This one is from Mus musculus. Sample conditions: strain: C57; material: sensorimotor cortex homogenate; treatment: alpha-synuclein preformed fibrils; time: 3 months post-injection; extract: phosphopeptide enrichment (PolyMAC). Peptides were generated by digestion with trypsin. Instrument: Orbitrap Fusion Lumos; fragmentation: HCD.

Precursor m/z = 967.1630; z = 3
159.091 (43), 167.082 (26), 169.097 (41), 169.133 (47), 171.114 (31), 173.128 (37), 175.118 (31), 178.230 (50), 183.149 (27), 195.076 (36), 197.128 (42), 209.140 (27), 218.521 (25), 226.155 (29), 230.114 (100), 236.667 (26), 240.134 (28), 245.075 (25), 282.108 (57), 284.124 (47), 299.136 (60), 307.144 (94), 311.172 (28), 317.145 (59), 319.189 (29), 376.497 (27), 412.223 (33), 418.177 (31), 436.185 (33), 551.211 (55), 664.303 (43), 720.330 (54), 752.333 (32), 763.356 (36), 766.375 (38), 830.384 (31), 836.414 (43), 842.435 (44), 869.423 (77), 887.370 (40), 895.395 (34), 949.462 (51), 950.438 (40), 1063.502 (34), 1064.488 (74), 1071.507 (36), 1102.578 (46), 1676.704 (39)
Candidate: unidentified
Precursor neutral mass: 2898.467 Da